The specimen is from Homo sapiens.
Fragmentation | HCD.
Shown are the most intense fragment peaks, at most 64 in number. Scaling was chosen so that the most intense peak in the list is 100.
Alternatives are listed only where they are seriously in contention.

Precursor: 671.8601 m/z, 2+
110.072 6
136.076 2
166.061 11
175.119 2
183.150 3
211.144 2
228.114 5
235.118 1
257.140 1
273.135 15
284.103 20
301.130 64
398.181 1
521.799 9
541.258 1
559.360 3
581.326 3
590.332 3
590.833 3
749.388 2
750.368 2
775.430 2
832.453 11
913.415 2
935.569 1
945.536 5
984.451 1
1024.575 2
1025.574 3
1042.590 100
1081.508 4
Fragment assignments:
* 110.072 = imm H
* 136.076 = imm Y
* 175.119 = y(1)+
* 183.150 = PL-CO internal
* 211.144 = PL internal
* 235.118 = HP internal
* 273.135 = a(2)+
* 301.130 = b(2)+
* 398.181 = b(3)+
* 521.799 = y(10)++
* 559.360 = y(5)+
* 581.326 = y(11)-H2O++
* 590.332 = y(11)++
* 590.833 = y(11)++ 13C
* 775.430 = y(7)+
* 832.453 = y(8)+
* 945.536 = y(9)+
* 1024.575 = y(10)-H2O+
* 1025.574 = y(10)-H2O+ 13C
* 1042.590 = y(10)+
Top candidate: YHPLGSELASIR (0.99)
Chemical formula: C60H95N17O18
Mass error: +1.2 ppm
Intensity explained: 82%
Bond coverage: 7 of 11
Protein match: Plasmalemma vesicle-associated protein (PLVAP, Q9BX97)
Position in protein: 258-269
Taxon: Homo sapiens
Residues the ladder does not order: S6-E7, L8-I11